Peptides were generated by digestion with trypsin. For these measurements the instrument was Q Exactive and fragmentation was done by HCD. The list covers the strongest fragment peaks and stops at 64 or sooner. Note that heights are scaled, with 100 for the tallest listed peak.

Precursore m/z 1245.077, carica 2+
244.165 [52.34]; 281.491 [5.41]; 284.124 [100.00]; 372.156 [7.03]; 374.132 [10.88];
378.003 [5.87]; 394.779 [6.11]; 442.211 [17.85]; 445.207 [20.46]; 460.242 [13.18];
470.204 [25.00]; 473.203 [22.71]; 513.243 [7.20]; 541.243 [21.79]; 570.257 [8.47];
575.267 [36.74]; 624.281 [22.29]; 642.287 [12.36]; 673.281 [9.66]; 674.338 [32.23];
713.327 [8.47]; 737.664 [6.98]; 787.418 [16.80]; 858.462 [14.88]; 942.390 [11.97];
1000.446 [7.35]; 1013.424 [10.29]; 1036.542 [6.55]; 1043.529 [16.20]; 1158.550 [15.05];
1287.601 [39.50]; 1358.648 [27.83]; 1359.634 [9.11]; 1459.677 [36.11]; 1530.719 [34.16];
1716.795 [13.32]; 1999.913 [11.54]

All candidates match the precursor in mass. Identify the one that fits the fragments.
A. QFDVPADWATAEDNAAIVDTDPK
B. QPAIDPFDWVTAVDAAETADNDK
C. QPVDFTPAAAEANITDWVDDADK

Candidate A.

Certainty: 0.99
Marked peaks: internal PAD at 284.124 | y2 at 244.165 | y12 at 1287.601 | y5 at 575.267 | y14 at 1459.677 | y15 at 1530.719 | y6 at 674.338 | y13 at 1358.648 | internal PADW at 470.204 | b4-NH3 at 473.203 | y7 at 787.418 | y10 at 1043.529 | y11 at 1158.550 | y8 at 858.462 | y16 at 1716.795 | y4 at 460.242 | internal PADWAT at 642.287 | b8-NH3 at 942.390 | y19 at 1999.913 | b3-NH3 at 374.132 | b9-NH3 at 1013.424 | b5-NH3 at 570.257 | y19++ at 1000.446